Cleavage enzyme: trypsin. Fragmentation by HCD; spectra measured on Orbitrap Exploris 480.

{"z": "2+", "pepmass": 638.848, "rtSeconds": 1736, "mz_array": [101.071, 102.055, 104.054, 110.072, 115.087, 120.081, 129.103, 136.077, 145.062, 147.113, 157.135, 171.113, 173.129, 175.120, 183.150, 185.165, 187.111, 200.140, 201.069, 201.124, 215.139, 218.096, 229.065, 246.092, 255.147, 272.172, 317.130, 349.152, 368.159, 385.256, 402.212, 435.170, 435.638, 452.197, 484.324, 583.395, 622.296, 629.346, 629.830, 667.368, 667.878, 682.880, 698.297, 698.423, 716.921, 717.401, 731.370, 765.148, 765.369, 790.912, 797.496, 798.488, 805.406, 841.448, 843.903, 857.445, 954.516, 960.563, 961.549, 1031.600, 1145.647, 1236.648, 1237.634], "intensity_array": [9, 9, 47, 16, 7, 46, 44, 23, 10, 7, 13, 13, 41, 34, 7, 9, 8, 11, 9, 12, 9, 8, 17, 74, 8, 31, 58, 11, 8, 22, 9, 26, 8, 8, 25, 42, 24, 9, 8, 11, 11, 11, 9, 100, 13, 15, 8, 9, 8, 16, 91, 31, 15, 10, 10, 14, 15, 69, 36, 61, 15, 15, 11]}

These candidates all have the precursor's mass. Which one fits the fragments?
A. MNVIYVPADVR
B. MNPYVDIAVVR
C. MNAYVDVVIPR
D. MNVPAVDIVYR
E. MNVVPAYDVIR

Choice C, MNAYVDVVIPR. Matching b and y ions: 4 for A, 4 for B, 12 for C, 4 for D and 4 for E.

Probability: 90%
Peak labels: 104.054: immonium M; 136.077: immonium Y; 175.120: y1; 218.096: a2; 229.065: b2-NH3; 246.092: b2; 255.147: y2-NH3; 272.172: y2; 317.130: b3; 349.152: NAY internal; 385.256: y3; 484.324: y4; 583.395: y5; 629.830: prec-H2O 2+; 698.423: y6; 797.496: y7; 960.563: y8; 1031.600: y9; 1145.647: y10